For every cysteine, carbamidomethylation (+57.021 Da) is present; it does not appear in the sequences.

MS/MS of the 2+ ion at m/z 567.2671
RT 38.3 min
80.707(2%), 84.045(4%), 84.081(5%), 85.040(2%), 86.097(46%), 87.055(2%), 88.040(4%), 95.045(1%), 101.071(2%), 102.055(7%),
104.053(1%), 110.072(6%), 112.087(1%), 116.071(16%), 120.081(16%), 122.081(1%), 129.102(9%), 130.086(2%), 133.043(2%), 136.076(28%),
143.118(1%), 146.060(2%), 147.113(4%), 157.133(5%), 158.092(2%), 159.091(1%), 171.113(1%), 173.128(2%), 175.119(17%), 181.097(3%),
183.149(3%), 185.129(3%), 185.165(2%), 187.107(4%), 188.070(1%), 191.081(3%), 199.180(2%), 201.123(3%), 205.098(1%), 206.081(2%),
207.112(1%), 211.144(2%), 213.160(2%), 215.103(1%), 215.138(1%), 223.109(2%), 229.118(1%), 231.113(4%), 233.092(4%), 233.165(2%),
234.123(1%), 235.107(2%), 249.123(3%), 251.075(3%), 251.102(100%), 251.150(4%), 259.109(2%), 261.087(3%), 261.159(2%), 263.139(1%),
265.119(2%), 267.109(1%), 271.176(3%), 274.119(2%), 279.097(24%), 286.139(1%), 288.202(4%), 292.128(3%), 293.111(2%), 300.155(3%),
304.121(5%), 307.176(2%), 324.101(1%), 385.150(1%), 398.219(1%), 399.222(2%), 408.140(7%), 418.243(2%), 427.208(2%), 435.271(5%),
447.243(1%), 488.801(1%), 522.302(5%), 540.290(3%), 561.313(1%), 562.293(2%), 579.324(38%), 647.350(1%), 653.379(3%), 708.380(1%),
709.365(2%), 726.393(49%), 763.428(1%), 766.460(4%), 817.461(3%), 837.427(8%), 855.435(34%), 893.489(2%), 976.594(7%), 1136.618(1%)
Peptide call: DYEFGSFLR (high, 99%)
Modified residues: none
Cleavages seen: 7 of 8
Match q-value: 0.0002
Measured neutral mass: 1132.520 Da
Order taken from the database: D1-Y2
Fragment matches:
  84.045 Imm-E-H2O
  86.097 Imm-L/I
  88.040 a1
  102.055 Imm-E
  112.087 Imm-R-NH3
  120.081 Imm-F
  136.076 Imm-Y
  158.092 y1-NH3
  175.119 y1
  205.098 internal-FG
  207.112 internal-SF-CO
  233.165 internal-FL-CO
  235.107 internal-SF
  251.102 a2
  261.087 b2-H2O
  261.159 internal-FL
  265.119 internal-YE-CO
  271.176 y2-NH3
  274.119 internal-FGS-H2O
  279.097 b2
  288.202 y2
  292.128 internal-FGS
  293.111 internal-YE
  408.140 b3
  418.243 y3-NH3
  435.271 y3
  522.302 y4
  561.313 y5-H2O
  562.293 y5-NH3
  579.324 y5
  708.380 y6-H2O
  709.365 y6-NH3
  726.393 y6
  837.427 y7-H2O
  855.435 y7

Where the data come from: organism=Pocillopora acuta. Sample details: material: whole larvae (pool of 10); time: stage 4 settler. Enzyme: trypsin. The measurements used Q Exactive HF as the mass spectrometer and HCD for fragmentation.